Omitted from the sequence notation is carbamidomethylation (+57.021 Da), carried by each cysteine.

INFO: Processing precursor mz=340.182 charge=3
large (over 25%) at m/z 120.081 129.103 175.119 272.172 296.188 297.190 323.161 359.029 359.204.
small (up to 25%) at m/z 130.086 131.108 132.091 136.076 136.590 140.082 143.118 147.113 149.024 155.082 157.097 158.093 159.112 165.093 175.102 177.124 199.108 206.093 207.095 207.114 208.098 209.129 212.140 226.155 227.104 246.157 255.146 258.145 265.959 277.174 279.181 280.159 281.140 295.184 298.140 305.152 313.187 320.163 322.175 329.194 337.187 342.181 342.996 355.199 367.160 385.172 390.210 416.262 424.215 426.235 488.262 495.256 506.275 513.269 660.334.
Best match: KPEASFSPR (99%)
Modifications: none; Calculated monoisotopic mass: 1017.5243 Da; Intensity explained: 55%; Cleavages seen: 7 of 8; Protein match: Inter-alpha-trypsin inhibitor heavy chain H4 (ITIH4, Q14624); Protein positions: 636-644; Termini: one end was not made by the enzyme; Order taken from the database: K1-P2
Peak assignments: 120.081: immonium F, 136.590: y2 2+, 158.093: y1-NH3, 175.119: y1, 199.108: PE-CO internal, 209.129: b2-NH3, 226.155: b2, 227.104: PE internal, 255.146: y2-NH3, 272.172: y2, 298.140: PEA internal, 337.187: b3-H2O, 342.181: y3-NH3, 355.199: b3, 359.204: y3, 385.172: PEAS internal, 426.235: b4, 488.262: y4-H2O, 495.256: b5-H2O, 506.275: y4, 513.269: b5, 660.334: b6

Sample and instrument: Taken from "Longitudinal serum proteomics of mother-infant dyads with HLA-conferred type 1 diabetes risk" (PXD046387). Biological source: Homo sapiens. Conditions of this sample: material: serum; clinical group: HLA-conferred type 1 diabetes risk. Digestion protease: trypsin. Acquisition details: instrument Q Exactive HF, fragmentation HCD.